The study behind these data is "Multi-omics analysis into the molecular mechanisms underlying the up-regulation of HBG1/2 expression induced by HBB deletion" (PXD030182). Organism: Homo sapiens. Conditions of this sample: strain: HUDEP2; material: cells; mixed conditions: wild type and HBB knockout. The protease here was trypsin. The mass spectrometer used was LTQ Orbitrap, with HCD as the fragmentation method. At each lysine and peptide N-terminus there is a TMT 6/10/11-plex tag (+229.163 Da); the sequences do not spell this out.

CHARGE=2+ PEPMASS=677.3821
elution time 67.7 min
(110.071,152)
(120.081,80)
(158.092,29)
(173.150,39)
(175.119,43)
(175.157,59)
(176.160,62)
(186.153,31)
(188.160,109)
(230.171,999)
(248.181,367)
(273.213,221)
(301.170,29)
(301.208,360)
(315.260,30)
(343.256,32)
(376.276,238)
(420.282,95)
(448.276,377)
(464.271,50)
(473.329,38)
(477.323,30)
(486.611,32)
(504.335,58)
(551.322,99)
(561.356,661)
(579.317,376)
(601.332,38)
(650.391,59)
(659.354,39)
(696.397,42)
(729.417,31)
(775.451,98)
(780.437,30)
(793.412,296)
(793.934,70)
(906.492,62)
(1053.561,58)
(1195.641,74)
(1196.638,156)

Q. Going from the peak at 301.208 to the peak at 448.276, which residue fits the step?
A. With a residue mass of 147.068, phenylalanine (F) matches the gap of 147.068.

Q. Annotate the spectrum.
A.
* 120.08 = imm F
* 230.17 = whole tag
* 273.21 = a1
* 301.21 = b1
* 376.28 = y1
* 420.28 = a2
* 448.28 = b2
* 504.34 = y2
* 551.32 = a3
* 561.36 = y3
* 579.32 = b3
* 659.35 = y4-NH3
* 775.45 = y5
* 793.41 = b5
* 906.49 = y6
* 1053.56 = y7

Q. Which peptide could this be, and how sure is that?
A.
- AFMVN(deam)GQK (99%)

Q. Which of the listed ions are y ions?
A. y1, y2, y3, y5, y6 and y7.

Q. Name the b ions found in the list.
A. b1, b2, b3 and b5.

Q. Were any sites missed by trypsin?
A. No, none.